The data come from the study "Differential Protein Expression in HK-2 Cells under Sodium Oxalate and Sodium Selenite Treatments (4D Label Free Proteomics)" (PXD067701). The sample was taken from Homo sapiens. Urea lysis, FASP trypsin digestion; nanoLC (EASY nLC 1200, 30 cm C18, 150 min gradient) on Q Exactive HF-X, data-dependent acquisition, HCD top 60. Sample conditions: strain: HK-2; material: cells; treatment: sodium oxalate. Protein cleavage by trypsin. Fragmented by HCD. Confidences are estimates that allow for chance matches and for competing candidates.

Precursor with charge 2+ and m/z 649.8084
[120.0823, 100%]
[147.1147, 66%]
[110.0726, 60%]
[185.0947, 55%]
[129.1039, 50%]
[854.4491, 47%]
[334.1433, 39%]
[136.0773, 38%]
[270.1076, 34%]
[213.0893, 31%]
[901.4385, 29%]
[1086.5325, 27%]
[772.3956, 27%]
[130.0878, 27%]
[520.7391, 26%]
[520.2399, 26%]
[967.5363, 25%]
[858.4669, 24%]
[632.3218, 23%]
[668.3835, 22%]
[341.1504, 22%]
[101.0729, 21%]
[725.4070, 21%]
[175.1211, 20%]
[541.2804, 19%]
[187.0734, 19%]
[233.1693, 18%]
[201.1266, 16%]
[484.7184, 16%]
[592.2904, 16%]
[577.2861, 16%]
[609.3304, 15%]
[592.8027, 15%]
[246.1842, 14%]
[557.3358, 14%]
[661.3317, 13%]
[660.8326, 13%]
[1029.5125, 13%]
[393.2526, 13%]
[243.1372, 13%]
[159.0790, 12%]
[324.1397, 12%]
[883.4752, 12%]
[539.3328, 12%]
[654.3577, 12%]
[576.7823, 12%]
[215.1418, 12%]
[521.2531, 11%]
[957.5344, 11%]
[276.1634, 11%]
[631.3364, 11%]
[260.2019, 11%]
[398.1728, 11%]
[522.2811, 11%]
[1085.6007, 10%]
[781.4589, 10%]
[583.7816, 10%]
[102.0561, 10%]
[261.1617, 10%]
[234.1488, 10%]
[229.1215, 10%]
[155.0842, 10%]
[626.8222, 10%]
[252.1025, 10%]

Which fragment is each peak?
147.1147 y1 +K, 246.1842 y2 +V, 393.2526 y3 +F, 609.3304 y5 +SE, 772.3956 y6 +Y, 901.4385 y7 +E, 1086.5325 y9 +GQ, 592.2904 y10++ +P, 213.0893 b2 +DP, 270.1076 b3 +G, 398.1728 b4 +Q, 129.1039 y1-H2O, 130.0878 y1-NH3, 583.7816 y10-NH3++, 252.1025 b3-H2O, 185.0947 a2, 101.0729 imm. Q, 102.0561 imm. E, 120.0823 imm. F, 136.0773 imm. Y

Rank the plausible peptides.
1) DPGQEYSEFVK (prob. 99%)

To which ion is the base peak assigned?
m/z 120.0823 corresponds to imm. F, i.e. the immonium ion of phenylalanine.